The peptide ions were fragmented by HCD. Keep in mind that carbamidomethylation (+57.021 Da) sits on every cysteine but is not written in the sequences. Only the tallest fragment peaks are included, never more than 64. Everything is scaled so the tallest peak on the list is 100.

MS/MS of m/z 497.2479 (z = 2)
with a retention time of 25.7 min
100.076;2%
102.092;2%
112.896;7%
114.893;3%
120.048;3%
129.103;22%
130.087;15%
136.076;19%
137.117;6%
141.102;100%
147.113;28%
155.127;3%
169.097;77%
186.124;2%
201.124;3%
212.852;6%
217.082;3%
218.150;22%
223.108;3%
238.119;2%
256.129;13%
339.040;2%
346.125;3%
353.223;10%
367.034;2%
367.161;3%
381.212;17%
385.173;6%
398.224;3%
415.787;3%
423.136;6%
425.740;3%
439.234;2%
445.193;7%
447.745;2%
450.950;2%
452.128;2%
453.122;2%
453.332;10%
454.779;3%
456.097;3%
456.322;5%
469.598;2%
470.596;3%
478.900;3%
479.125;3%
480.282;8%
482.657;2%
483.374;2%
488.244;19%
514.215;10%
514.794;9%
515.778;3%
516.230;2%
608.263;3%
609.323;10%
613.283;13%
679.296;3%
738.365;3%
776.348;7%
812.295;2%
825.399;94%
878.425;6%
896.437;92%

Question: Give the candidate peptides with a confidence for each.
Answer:
1. PASEEVYAK | 99%

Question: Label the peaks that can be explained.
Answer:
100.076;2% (unassigned)
102.092;2% (unassigned)
112.896;7% (unassigned)
114.893;3% (unassigned)
120.048;3% (unassigned)
129.103;22% (y1-H2O)
130.087;15% (y1-NH3)
136.076;19% (imm. Y)
137.117;6% (unassigned)
141.102;100% (a2)
147.113;28% (y1)
155.127;3% (unassigned)
169.097;77% (b2)
186.124;2% (unassigned)
201.124;3% (y2-NH3)
212.852;6% (unassigned)
217.082;3% (internal SE)
218.150;22% (y2)
223.108;3% (unassigned)
238.119;2% (b3-H2O)
256.129;13% (b3)
339.040;2% (unassigned)
346.125;3% (internal SEE)
353.223;10% (unassigned)
367.034;2% (unassigned)
367.161;3% (b4-H2O)
381.212;17% (y3)
385.173;6% (b4)
398.224;3% (unassigned)
415.787;3% (unassigned)
423.136;6% (unassigned)
425.740;3% (unassigned)
439.234;2% (unassigned)
445.193;7% (internal SEEV)
447.745;2% (unassigned)
450.950;2% (unassigned)
452.128;2% (unassigned)
453.122;2% (unassigned)
453.332;10% (unassigned)
454.779;3% (unassigned)
456.097;3% (unassigned)
456.322;5% (unassigned)
469.598;2% (unassigned)
470.596;3% (unassigned)
478.900;3% (unassigned)
479.125;3% (unassigned)
480.282;8% (y4)
482.657;2% (unassigned)
483.374;2% (unassigned)
488.244;19% (prec-H2O²⁺)
514.215;10% (b5)
514.794;9% (unassigned)
515.778;3% (unassigned)
516.230;2% (unassigned)
608.263;3% (unassigned)
609.323;10% (y5)
613.283;13% (b6)
679.296;3% (unassigned)
738.365;3% (y6)
776.348;7% (b7)
812.295;2% (unassigned)
825.399;94% (y7)
878.425;6% (y8-H2O)
896.437;92% (y8)